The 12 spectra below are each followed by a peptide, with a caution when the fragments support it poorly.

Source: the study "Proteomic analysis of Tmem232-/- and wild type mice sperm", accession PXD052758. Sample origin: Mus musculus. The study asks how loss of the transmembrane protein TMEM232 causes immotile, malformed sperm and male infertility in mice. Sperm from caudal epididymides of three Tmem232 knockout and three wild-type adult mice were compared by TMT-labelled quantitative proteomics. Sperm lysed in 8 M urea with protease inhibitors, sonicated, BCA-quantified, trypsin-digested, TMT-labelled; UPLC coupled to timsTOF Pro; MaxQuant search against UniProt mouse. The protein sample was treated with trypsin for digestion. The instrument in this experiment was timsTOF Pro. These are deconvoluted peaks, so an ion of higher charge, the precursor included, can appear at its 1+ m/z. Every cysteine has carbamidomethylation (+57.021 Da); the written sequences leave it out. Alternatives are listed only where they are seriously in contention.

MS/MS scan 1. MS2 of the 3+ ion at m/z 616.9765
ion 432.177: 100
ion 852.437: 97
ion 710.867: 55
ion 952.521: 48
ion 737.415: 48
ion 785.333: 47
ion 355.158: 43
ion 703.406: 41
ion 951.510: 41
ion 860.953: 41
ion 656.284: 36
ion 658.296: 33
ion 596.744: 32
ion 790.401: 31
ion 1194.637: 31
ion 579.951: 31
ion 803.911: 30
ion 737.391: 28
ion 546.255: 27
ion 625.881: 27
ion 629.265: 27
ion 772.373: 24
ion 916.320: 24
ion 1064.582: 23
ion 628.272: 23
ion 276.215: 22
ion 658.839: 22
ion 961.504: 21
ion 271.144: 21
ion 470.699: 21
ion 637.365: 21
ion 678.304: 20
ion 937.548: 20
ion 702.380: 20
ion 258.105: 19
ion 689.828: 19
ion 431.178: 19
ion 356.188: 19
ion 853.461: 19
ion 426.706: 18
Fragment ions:
271.144	b2+
355.158	internal PQE
431.178	b3+
656.284	b5+
737.415	y6+
785.333	b6+
852.437	y7+
951.510	y8+
952.521	y8+ M+1
1064.582	y9+
Candidate peptides: {"[+26.0157]-LMCPQEIVDYIADKK": "very likely, 90%"}
PTMs: an acetaldehyde adduct on the N-terminus
Error: -4.6 ppm
Matched intensity: 33%
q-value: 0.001

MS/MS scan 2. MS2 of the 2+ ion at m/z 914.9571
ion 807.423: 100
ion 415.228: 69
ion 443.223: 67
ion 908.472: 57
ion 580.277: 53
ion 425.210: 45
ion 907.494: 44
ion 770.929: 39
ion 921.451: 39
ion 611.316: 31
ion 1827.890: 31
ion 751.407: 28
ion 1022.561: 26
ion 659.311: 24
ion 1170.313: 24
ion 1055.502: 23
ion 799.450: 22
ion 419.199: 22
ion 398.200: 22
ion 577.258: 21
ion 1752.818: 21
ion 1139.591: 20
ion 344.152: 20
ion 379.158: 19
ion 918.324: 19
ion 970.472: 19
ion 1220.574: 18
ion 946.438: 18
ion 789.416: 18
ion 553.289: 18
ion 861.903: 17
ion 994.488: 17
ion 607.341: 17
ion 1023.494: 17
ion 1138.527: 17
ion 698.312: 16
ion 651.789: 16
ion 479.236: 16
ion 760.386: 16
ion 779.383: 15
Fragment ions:
344.152	b5+
379.158	internal TGYG
415.228	a6+
425.210	b6-H2O+
443.223	b6+
577.258	internal PTGYGT
580.277	internal PAFYT
611.316	b8+
789.416	y8-H2O+
807.423	y8+
908.472	y9+
921.451	b10+
1220.574	b13+
Candidate peptides: {"AGGTGVPAFYTPTGYGTLV": "very likely, 90%"}
PTMs: none
Error: -2.6 ppm
Matched intensity: 49%
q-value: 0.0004

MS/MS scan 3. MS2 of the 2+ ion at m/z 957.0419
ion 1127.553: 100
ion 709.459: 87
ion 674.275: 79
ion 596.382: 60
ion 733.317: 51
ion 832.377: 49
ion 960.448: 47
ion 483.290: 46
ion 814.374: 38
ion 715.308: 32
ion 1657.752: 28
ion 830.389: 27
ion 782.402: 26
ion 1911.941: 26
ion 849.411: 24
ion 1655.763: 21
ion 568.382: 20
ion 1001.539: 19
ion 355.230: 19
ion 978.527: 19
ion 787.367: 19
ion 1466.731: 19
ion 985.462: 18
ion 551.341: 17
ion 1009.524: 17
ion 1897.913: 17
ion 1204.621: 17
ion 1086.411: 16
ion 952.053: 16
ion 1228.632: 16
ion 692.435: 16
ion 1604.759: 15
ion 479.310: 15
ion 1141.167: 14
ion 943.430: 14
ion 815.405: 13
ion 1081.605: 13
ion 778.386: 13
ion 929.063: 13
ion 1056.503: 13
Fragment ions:
483.290	b5+
568.382	a6+
596.382	b6+
692.435	b7-NH3+
709.459	b7+
733.317	internal PEQNYT
978.527	y8+
1204.621	y10+
Candidate peptides: {"AIIQGLLPEQNYTVQLI": "very likely, 85%"}
PTMs: none
Error: +1.2 ppm
Matched intensity: 28%
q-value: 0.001

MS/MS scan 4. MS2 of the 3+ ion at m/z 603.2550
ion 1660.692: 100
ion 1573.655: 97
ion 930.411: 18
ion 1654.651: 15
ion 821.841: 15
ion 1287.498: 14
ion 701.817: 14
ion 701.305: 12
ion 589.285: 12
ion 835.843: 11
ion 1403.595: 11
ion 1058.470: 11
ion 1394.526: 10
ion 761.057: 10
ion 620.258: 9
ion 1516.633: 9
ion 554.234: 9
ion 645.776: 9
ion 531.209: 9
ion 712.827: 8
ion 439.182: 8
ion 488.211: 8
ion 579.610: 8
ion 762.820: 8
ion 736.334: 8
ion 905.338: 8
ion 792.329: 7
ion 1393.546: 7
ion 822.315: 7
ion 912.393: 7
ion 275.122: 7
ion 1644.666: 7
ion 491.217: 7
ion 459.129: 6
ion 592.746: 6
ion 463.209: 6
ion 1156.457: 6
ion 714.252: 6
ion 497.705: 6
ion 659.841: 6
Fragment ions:
554.234	y14+++
701.305	y11++
821.841	y14-H2O++
912.393	y7-H2O+
930.411	y7+
1058.470	y8+
1516.633	y12+
1573.655	y13+
1660.692	y14+
Candidate peptides: {"FSGDLDDQTCREDLH": "very likely, 90%"}
PTMs: only the fixed ones
Error: -2.6 ppm
Matched intensity: 51%
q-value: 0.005

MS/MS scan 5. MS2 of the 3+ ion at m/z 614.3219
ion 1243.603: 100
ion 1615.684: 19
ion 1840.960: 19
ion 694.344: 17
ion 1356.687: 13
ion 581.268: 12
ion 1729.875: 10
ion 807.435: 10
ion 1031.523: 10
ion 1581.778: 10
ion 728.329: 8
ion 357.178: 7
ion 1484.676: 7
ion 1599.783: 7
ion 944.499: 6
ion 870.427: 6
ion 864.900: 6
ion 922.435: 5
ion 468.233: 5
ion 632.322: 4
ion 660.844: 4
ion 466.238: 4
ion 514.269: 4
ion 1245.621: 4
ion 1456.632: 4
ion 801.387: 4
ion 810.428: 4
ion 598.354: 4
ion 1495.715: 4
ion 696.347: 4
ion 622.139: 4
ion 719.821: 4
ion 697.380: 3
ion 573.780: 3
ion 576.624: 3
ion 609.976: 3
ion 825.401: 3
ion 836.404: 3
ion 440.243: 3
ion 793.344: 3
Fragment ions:
357.178	internal NEI
466.238	y3+
573.780	y9++
576.624	y14+++
581.268	y4+
598.354	b5+
694.344	y5+
807.435	y6+
810.428	b7+
825.401	b14-NH3++
944.499	y7+
1031.523	y8+
1243.603	y10+
1356.687	y11+
1581.778	y13-H2O+
1599.783	y13+
1840.960	prec+
Candidate peptides: {"LKNEIPN[+0.9840]SHILDQYR": "near certain, 99%"}
PTMs: deamidation on N7
Error: -2.2 ppm
Matched intensity: 66%
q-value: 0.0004

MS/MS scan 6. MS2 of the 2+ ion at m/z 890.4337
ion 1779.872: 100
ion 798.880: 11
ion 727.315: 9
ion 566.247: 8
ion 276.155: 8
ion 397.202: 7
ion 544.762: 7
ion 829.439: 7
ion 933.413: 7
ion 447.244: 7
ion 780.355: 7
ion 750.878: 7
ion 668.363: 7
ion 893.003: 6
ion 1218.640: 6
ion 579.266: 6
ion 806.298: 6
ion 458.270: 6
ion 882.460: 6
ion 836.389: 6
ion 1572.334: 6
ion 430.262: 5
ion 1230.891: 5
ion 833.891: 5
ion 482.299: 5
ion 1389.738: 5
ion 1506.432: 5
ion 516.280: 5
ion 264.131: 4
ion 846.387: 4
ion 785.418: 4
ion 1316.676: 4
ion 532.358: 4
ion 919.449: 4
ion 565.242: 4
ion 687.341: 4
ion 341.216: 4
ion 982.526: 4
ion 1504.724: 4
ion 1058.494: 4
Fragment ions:
276.155	y2+
482.299	b5-H2O+
727.315	y5+
833.891	y14++
982.526	b9+
1058.494	y8+
1504.724	b13+
1779.872	prec+
Candidate peptides: {"LALTTAEFLAYQCEK + a sodium ion in place of a proton (+21.982 Da) (site open)": "toss-up, 40%"}

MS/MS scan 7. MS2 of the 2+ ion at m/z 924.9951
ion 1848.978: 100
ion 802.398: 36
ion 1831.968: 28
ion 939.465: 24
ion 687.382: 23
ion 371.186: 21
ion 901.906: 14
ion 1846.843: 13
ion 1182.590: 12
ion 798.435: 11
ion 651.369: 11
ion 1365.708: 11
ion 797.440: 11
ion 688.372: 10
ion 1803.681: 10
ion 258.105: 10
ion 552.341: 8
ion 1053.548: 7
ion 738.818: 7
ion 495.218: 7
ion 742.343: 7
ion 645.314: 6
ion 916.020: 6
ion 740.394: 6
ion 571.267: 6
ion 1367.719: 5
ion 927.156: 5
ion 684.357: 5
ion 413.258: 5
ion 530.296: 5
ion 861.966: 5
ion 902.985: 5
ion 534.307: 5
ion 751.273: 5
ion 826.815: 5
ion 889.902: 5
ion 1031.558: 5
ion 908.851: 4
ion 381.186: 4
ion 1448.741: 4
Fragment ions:
258.105	b2+
371.186	b3+
495.218	internal EIHN[+0.9840]
651.369	b6-NH3+
687.382	y6+
797.440	b7+
802.398	y7+
939.465	y8+
1365.708	y12+
1848.978	prec+
Candidate peptides: {"QELILAEIHN[+0.9840]GVEQVR": "very likely, 90%"}
PTMs: deamidation on N10
Error: +0.8 ppm
Matched intensity: 53%
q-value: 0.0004

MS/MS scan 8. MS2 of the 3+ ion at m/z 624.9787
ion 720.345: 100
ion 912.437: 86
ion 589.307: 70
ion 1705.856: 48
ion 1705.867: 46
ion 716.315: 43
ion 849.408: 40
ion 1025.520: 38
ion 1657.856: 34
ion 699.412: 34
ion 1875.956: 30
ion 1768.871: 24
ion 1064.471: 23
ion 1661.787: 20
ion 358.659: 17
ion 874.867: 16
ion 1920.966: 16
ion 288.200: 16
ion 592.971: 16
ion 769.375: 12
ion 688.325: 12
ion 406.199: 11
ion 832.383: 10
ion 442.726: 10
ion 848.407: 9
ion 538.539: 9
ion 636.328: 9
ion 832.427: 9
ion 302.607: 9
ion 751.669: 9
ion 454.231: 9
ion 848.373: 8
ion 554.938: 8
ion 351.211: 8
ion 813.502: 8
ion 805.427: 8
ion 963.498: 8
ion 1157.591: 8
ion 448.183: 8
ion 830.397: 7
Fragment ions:
288.200	y2+
358.659	b6++
589.307	y4+
688.325	a6+
716.315	b6+
720.345	y5+
830.397	y6-H2O+
848.407	y6+
912.437	b8+
1025.520	b9+
1157.591	y9+
1768.871	y14-NH3+
Candidate peptides: {"SEDDRLPVIQMWDLR": "very likely, 90%"}
PTMs: none
Error: -3.0 ppm
Matched intensity: 48%
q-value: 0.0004

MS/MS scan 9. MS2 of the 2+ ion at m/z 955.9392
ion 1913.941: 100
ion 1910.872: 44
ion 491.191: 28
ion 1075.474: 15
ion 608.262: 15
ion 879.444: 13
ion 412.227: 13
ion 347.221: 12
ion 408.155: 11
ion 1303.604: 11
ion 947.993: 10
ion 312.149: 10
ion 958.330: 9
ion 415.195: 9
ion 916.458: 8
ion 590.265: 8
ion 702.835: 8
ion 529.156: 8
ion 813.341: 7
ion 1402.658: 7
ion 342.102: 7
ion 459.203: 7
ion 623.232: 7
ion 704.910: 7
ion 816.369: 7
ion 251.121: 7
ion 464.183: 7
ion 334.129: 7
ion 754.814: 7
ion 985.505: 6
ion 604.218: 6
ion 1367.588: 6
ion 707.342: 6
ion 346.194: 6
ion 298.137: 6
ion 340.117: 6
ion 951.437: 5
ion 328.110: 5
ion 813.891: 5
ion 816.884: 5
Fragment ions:
251.121	a2+
408.155	b3+
412.227	y4+
491.191	b4-H2O+
590.265	b5-H2O+
707.342	b6+
816.884	y14++
1075.474	y9+
1303.604	y11+
1402.658	y12+
Candidate peptides: {"MFETVVECVMLCHGAK": "very likely, 90%"}
PTMs: only the fixed ones
Error: +4.2 ppm
Matched intensity: 24%
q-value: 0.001

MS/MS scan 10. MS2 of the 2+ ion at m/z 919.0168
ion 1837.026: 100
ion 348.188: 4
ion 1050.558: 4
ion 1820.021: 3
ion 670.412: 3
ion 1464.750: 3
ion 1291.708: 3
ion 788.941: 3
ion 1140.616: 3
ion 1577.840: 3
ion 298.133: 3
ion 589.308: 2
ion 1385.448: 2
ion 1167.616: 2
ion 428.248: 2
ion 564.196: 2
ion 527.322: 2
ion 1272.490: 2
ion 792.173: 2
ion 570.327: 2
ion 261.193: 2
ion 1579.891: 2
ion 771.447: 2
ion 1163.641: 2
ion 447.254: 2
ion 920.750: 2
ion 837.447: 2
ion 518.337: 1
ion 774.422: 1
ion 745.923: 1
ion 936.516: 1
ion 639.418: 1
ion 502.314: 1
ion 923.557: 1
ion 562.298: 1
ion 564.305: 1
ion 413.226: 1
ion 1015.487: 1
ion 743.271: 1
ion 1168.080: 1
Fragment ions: none
Candidate peptides: unknown

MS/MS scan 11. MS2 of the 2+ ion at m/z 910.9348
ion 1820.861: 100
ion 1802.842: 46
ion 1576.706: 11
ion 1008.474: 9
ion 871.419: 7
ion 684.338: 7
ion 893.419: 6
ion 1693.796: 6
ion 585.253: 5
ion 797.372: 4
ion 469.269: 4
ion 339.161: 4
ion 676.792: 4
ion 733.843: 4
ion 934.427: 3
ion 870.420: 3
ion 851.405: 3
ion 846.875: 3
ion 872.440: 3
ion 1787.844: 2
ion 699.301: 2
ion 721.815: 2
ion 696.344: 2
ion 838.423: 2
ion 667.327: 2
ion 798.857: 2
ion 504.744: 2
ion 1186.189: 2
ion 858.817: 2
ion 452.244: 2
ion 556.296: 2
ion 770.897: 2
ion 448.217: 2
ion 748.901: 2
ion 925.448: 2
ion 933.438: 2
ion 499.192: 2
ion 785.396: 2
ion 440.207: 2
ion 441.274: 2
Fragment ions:
339.161	b3-NH3+
448.217	y4+
452.244	b4-NH3+
469.269	b4+
667.327	y6-NH3+
676.792	y11++
684.338	y6+
797.372	y13++
870.420	y7+
933.438	b8-H2O+
934.427	b8-NH3+
1576.706	y13-NH3+
1820.861	prec+
Candidate peptides: {"QVQLSEEHWVHESGR": "very likely, 90%"}
PTMs: none
Error: -2.8 ppm
Matched intensity: 54%
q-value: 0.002

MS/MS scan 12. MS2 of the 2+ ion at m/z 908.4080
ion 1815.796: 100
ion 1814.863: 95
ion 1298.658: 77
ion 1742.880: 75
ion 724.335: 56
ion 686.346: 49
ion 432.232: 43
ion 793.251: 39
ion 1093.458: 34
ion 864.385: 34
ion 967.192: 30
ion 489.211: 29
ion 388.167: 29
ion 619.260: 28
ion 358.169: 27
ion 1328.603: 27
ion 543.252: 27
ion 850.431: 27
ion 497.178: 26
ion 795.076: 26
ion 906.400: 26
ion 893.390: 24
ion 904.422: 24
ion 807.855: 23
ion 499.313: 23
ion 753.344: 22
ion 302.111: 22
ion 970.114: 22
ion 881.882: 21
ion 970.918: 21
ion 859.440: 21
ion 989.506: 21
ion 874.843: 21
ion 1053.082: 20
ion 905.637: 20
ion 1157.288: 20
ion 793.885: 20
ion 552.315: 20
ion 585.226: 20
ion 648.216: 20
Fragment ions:
432.232	y3+
489.211	b5+
619.260	b6-NH3+
724.335	y5+
864.385	y14-NH3++
Candidate peptides: {"ANTMAFQNDVYEWAR": "toss-up, 40%"}